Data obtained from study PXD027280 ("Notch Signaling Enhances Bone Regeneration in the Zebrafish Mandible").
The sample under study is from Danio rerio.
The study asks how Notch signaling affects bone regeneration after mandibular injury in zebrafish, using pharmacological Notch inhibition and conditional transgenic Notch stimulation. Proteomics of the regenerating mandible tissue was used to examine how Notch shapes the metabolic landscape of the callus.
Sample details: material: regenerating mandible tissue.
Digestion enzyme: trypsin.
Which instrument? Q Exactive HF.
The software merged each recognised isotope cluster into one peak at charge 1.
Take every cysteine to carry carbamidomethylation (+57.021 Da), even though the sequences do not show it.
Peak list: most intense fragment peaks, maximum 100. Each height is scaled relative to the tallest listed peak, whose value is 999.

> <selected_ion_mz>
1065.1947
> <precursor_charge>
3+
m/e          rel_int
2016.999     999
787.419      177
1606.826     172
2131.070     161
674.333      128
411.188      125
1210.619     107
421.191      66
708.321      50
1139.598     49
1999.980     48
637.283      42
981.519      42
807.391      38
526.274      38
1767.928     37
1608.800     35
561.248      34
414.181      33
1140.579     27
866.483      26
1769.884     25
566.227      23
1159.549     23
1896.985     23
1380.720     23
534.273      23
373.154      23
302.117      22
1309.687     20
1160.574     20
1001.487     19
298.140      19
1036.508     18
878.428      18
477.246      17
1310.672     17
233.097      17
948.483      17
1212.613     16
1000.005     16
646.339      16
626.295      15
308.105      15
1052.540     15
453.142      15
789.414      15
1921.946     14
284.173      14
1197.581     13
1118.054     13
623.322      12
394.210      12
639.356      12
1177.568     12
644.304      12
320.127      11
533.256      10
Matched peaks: {"b2": 233.097, "y2": 284.173, "int PEA": 298.140, "b3-H2O": 302.117, "int CF": 308.105, "b3": 320.127, "b4-H2O": 373.154, "int PPTD": 411.188, "int PGVC": 414.181, "int CFI": 421.191, "y4": 526.274, "int CFII": 534.273, "int PGVCF": 561.248, "b7-H2O": 626.295, "int PPTDPE": 637.283, "y5": 639.356, "b7": 644.304, "y12-H2O++": 646.339, "int PGVCFI": 674.333, "y7": 866.483, "y8": 981.519, "y19-H2O++": 1000.005, "y9": 1052.540, "y10": 1139.598, "b11-H2O": 1159.549, "b11": 1177.568, "y11": 1210.619, "y12": 1309.687, "y13": 1380.720, "y15": 1606.826, "y19-NH3": 1999.980, "y19": 2016.999}
First choice: TMSAPGVCFIIPPTDPEAVASADNLINQHK (prob. 0.99)
PTMs: only the fixed ones
Formula: C139H221N37O45S2
Bond coverage: 15 of 29
Taxon: Danio rerio
Order not shown by the fragments: T1-M2, A4-V7, C8-I11, P12-D15, P16-E17, N24-L25, N27-Q28, H29-K30